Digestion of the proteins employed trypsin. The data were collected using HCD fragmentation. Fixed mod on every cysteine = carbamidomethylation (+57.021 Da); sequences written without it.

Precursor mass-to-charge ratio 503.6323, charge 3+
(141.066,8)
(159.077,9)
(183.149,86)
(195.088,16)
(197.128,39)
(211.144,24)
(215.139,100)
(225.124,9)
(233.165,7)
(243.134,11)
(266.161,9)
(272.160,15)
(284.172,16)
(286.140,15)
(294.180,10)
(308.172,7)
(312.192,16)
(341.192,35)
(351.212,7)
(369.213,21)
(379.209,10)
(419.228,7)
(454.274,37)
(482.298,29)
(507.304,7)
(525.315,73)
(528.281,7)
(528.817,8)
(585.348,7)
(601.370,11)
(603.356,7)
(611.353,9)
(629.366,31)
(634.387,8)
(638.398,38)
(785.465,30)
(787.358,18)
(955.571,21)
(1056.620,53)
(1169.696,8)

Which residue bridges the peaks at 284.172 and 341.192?
gap=57.020; residue=glycine (G); residue mass=57.021

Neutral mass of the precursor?
Neutral mass = 3 × (m/z − 1.00728) = 1507.875 Da.

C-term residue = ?
Lysine [K].

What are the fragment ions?
141.066: internal-TG-18 | 159.077: internal-TG | 183.149: internal-LP-28 | 195.088: internal-GH | 211.144: internal-LP | 215.139: a2 | 225.124: b2-18 | 243.134: b2 | 266.161: y2-18 | 272.160: internal-ITG | 284.172: y2 | 308.172: internal-IGH | 312.192: a3 | 341.192: y3 | 369.213: internal-PITG | 379.209: internal-AIGH | 419.228: internal-TGLF | 454.274: y4 | 482.298: internal-PITGL | 525.315: y5 | 528.817: y10^2+ | 629.366: internal-PITGLF | 638.398: y6 | 785.465: y7 | 955.571: y9 | 1056.620: y10 | 1169.696: y11

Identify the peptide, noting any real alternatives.
- ELPITGLFLAIGHK: 99%

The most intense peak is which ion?
m/z 215.139, ion a2, the first 2 residues (EL), charge 1+, minus CO.

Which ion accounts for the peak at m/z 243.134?
m/z 243.134 represents b2, namely the first 2 residues (EL), charge 1+.

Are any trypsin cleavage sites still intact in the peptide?
Missed sites: 0.